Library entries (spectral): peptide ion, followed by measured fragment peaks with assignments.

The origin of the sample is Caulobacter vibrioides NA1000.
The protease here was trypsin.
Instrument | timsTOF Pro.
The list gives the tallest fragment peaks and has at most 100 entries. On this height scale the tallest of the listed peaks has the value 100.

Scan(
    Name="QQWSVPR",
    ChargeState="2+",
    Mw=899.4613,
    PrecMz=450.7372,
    x=np.array([222.088, 222.102, 239.614, 240.092, 244.088, 252.114, 255.145, 256.089, 268.168, 271.125, 272.169, 283.147, 286.096, 315.204, 317.170, 324.170, 349.202, 366.096, 371.238, 373.229, 376.200, 378.140, 379.138, 379.234, 384.146, 389.216, 398.637, 404.189, 409.148, 411.252, 413.171, 426.175, 433.710, 440.178, 441.741, 442.223, 442.239, 443.206, 444.227, 444.294, 445.293, 447.226, 458.274, 459.260, 464.217, 477.193, 487.266, 491.217, 492.221, 494.205, 494.289, 495.194, 496.184, 497.808, 508.285, 509.235, 512.277, 514.289, 536.317, 542.297, 542.310, 544.249, 559.318, 566.270, 572.341, 577.337, 581.308, 584.271, 593.284, 594.271, 599.323, 622.342, 626.347, 629.318, 632.265, 633.272, 634.310, 637.355, 640.307, 644.317, 644.351, 644.386, 651.290, 654.324, 674.326, 687.365, 696.346, 696.375, 696.500, 697.436, 712.352, 715.368, 715.430, 716.405, 731.312, 734.393, 755.395, 756.395, 772.405, 800.383]),
    intensity=np.array([5, 8, 5, 9, 5, 5, 17, 6, 5, 4, 16, 7, 6, 9, 5, 4, 5, 5, 9, 5, 5, 6, 4, 6, 5, 7, 5, 7, 8, 6, 4, 4, 4, 5, 7, 7, 19, 4, 4, 7, 26, 4, 99, 5, 5, 4, 5, 4, 5, 4, 4, 4, 4, 8, 5, 5, 4, 4, 4, 22, 13, 4, 7, 12, 4, 6, 4, 5, 5, 8, 14, 5, 6, 5, 4, 4, 6, 4, 6, 9, 100, 8, 5, 8, 7, 4, 8, 34, 4, 4, 4, 4, 6, 8, 5, 6, 5, 10, 21, 8]),
    annotation=["", "", "", "", "", "", "y2-NH3", "", "", "", "y2", "", "", "", "", "", "", "", "y3", "", "", "", "", "", "", "", "", "", "", "", "", "b3-NH3", "", "", "parent-H2O++", "parent-NH3++", "", "b3", "", "", "", "", "y4", "", "", "", "", "", "", "", "", "", "", "", "", "", "", "", "", "", "", "", "", "", "", "", "", "", "", "", "", "", "y5-H2O", "", "", "", "", "", "", "", "y5", "", "", "", "", "", "", "", "", "", "", "", "", "", "", "", "y6-NH3", "", "y6", ""]
)
Match probability: 0.99

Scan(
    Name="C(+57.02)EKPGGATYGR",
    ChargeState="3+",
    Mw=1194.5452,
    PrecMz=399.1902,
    x=np.array([192.102, 216.111, 229.128, 232.141, 234.147, 238.602, 246.091, 264.097, 265.112, 268.142, 283.131, 283.139, 283.147, 284.160, 285.114, 286.147, 289.001, 290.079, 293.061, 294.079, 295.169, 301.140, 303.177, 303.654, 306.178, 310.138, 318.646, 319.096, 340.200, 343.172, 347.178, 348.147, 354.147, 355.148, 360.164, 360.657, 364.151, 366.167, 366.178, 366.208, 370.189, 377.192, 378.178, 383.241, 387.515, 388.089, 389.694, 395.203, 396.172, 402.154, 405.199, 406.223, 408.150, 411.226, 428.163, 434.202, 445.195, 447.179, 451.235, 452.223, 472.187, 475.196, 478.243, 479.227, 480.148, 487.196, 488.197, 495.278, 496.251, 499.208, 506.234, 509.260, 513.209, 520.253, 533.223, 550.266, 555.219, 567.283, 569.276, 581.226, 584.213, 594.206, 606.299, 616.305, 624.307, 629.278, 637.307, 638.299, 645.304, 663.318, 664.326, 681.297, 681.328, 684.284, 686.274, 732.379, 760.377, 761.372, 778.384, 779.359]),
    intensity=np.array([3, 3, 25, 5, 4, 6, 4, 6, 4, 4, 7, 6, 3, 3, 5, 6, 3, 16, 4, 4, 6, 6, 3, 5, 4, 4, 4, 3, 5, 3, 3, 4, 3, 4, 5, 4, 4, 5, 8, 9, 7, 3, 7, 4, 5, 3, 5, 100, 3, 4, 3, 4, 3, 3, 6, 3, 3, 4, 6, 15, 3, 5, 9, 10, 3, 3, 7, 3, 57, 3, 3, 3, 3, 4, 3, 3, 8, 3, 3, 4, 3, 4, 4, 5, 32, 6, 3, 3, 4, 13, 27, 10, 39, 3, 3, 3, 5, 11, 56, 5]),
    annotation=["", "", "", "y2", "", "", "", "", "", "", "", "int(PGGA)", "", "", "", "", "", "b2", "", "", "", "", "", "y6-H2O++", "", "", "", "", "int(KPGG)", "", "", "", "", "", "", "", "", "", "", "", "", "y3-H2O", "y3-NH3", "", "", "", "y8++", "y3", "", "", "", "", "", "", "", "", "", "", "", "", "", "", "y4-H2O", "y4-NH3", "", "", "", "", "y4", "", "", "y10-H2O++", "", "", "", "y5-NH3", "b5-NH3", "y5", "", "", "", "", "y6-H2O", "", "y6", "b6", "", "", "", "y7-H2O", "", "", "y7", "", "", "", "y8-H2O", "", "y8", ""]
)
Match probability: 0.99

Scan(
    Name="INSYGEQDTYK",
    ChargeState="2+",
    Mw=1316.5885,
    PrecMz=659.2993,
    x=np.array([223.080, 228.122, 228.143, 228.785, 277.139, 285.157, 296.091, 297.152, 299.143, 299.156, 312.089, 321.124, 346.226, 351.090, 365.137, 406.635, 411.229, 413.229, 414.199, 431.221, 433.210, 434.199, 445.205, 450.230, 455.150, 460.204, 460.217, 477.269, 478.227, 480.995, 499.651, 502.220, 503.211, 507.714, 516.698, 519.217, 520.260, 520.694, 526.252, 528.233, 535.247, 536.662, 536.728, 546.242, 562.444, 568.332, 569.299, 593.755, 594.260, 598.177, 599.239, 602.760, 618.296, 628.285, 628.726, 632.209, 632.778, 633.288, 637.263, 640.313, 641.179, 641.792, 642.286, 644.242, 647.267, 650.769, 656.315, 694.266, 779.315, 784.354, 794.296, 823.300, 825.351, 840.336, 840.374, 840.415, 877.321, 879.461, 889.364, 901.399, 907.442, 945.403, 975.370, 990.437, 991.359, 991.390, 1003.434, 1005.491, 1007.402, 1009.444, 1058.401, 1090.467, 1098.501, 1101.499, 1114.412, 1143.509, 1187.477, 1204.508, 1298.578, 1317.608]),
    intensity=np.array([3, 3, 4, 3, 3, 3, 3, 3, 4, 3, 5, 3, 2, 3, 3, 3, 2, 2, 2, 3, 12, 2, 3, 4, 2, 2, 2, 2, 3, 4, 3, 3, 3, 4, 3, 4, 4, 3, 6, 3, 3, 3, 5, 2, 2, 3, 3, 7, 9, 3, 3, 4, 2, 4, 3, 2, 3, 2, 4, 5, 2, 3, 5, 2, 2, 3, 3, 3, 3, 2, 2, 2, 2, 7, 79, 3, 3, 2, 2, 2, 2, 2, 3, 2, 2, 3, 50, 4, 2, 2, 2, 100, 2, 2, 3, 2, 19, 49, 52, 28]),
    annotation=["", "", "", "", "", "", "", "b3-H2O", "", "", "", "", "", "", "", "", "y3", "", "", "", "", "", "", "a4", "", "", "b4-H2O", "", "b4", "", "", "y8++", "", "", "", "", "", "", "y4", "", "b5", "", "y9-H2O++", "", "", "", "", "y10-H2O++", "y10-H2O++ M+1", "", "", "y10++", "", "", "", "", "", "", "", "", "", "", "", "", "b6-NH3", "", "", "", "", "", "", "", "", "", "y7", "", "", "", "b8-H2O", "", "", "", "", "", "", "b9-NH3", "y8", "", "", "", "", "y9", "", "", "", "", "y10-NH3", "y10", "", ""]
)
Match probability: 0.99